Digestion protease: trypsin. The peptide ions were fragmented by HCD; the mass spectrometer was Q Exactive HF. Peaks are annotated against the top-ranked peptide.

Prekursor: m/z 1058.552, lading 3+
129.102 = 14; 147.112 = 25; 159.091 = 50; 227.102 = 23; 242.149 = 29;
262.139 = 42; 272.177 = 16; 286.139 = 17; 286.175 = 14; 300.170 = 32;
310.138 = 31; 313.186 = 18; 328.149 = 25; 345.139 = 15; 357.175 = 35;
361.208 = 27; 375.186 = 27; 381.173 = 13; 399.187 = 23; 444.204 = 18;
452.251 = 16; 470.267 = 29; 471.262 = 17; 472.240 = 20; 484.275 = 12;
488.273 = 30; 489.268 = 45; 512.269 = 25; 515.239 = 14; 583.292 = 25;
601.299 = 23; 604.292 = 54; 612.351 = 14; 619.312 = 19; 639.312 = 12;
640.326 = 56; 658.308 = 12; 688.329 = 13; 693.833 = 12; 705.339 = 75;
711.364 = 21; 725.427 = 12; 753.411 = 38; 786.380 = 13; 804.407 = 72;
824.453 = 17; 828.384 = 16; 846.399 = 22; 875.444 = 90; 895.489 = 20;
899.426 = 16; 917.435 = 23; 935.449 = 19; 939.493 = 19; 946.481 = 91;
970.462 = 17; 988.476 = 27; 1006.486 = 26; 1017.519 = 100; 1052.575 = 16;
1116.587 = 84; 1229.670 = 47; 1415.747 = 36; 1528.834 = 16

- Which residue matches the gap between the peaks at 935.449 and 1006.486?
  Delta = 71.037; match: alanine (A) (residue mass 71.037).

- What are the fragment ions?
  147.112 → y1 +K
262.139 → y2 +D
361.208 → y3 +V
489.268 → y4 +Q
604.292 → y5 +D
705.339 → y6 +T
804.407 → y7 +V
875.444 → y8 +A
946.481 → y9 +A
1017.519 → y10 +A
1116.587 → y11 +V
1229.670 → y12 +L
1415.747 → y13 +W
1528.834 → y14 +L
375.186 → b4
488.273 → b5 +L
619.312 → b6 +M
935.449 → b10
1006.486 → b11 +A
129.102 → y1-H2O
472.240 → y4-NH3
286.139 → b3-H2O
357.175 → b4-H2O
601.299 → b6-H2O
688.329 → b7-H2O
846.399 → b9-H2O
917.435 → b10-H2O
988.476 → b11-H2O
227.102 → internal-PE
242.149 → internal-LQ
272.177 → internal-LW-CO
286.175 → internal-TAL
300.170 → internal-LW
310.138 → internal-PET-H2O
313.186 → internal-ALQ
328.149 → internal-PET
345.139 → internal-TDQ
399.187 → internal-APET
444.204 → internal-VTDQ
512.269 → internal-PETAL
640.326 → internal-PETALQ
159.091 → W immonium

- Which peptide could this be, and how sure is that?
  #1 TTTALMSSAAAPETALQLWLVAAAVTDQVDK - very high, 99%

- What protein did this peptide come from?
  Selenoprotein O (PCOR1329_LOCUS45659, A0ABN9U719, Prorocentrum cordatum), residues 205 to 235.

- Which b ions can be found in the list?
  b4, b5, b6, b10 and b11.

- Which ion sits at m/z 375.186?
  m/z 375.186 is assigned as b4, that is, the first 4 residues (TTTA), charge 1+.

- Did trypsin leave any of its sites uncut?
  There are none.